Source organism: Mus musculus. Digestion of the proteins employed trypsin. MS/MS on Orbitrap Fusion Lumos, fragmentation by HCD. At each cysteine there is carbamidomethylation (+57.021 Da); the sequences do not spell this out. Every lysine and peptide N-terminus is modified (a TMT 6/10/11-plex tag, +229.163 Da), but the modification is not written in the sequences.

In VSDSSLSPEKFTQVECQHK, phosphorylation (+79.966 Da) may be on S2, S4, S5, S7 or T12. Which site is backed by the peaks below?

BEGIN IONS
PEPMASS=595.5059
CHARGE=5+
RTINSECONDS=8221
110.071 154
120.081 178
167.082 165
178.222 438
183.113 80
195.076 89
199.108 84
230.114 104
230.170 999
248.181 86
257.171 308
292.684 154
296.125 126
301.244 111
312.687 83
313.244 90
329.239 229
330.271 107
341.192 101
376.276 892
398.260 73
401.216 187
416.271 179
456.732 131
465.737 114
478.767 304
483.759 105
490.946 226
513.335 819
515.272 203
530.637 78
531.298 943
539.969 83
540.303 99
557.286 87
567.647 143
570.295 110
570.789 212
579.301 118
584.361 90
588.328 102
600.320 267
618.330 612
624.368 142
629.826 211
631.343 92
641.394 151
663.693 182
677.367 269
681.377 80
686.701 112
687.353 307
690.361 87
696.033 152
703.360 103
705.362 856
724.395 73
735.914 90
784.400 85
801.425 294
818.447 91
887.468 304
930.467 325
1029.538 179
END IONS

Site = S7; peptide = VSDSSLS(+79.97)PEKFTQVECQHK. The evidence from b(5) at 705.362 and b(6) at 818.447 fits S7 and not S5. The observation of b(4) at 618.330, b(5) at 705.362 and b(6) at 818.447 is consistent with S7 and inconsistent with S4. Putting the modification on S7 matches b(3) at 531.298, b(4) at 618.330 and b(5) at 705.362; putting it on S2 does not.

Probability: 99%
Assignments: 230.17 -> cleaved tag; 531.30 -> b(3); 376.28 -> y(1); 705.36 -> b(5); 513.34 -> y(2); 618.33 -> b(4); 930.47 -> y(5); 257.17 -> y(2) 2+; 687.35 -> b(5)-H2O; 887.47 -> b(7)-H3PO4; 801.43 -> y(4); 677.37 -> a(5); 600.32 -> b(4)-H2O; 329.24 -> b(1); 570.79 -> y(7)-NH3 2+; 629.83 -> y(8) 2+; 515.27 -> y(6) 2+; 401.22 -> y(4) 2+; 663.69 -> y(12) 3+; 416.27 -> b(2); 1029.54 -> y(6); 120.08 -> F immonium; 110.07 -> H immonium; 641.39 -> y(3); 624.37 -> y(3)-NH3; 456.73 -> y(5)-H2O 2+; 579.30 -> y(7) 2+; 465.74 -> y(5) 2+; 301.24 -> a(1); 570.30 -> y(7)-H2O 2+; 230.11 -> internal TQ; 703.36 -> y(9) 2+; 588.33 -> y(10) 3+; 631.34 -> y(11) 3+; 818.45 -> b(6); 584.36 -> internal PEK; 735.91 -> b(10)-H3PO4 2+; 784.40 -> y(4)-NH3; 312.69 -> y(3)-NH3 2+; 398.26 -> b(2)-H2O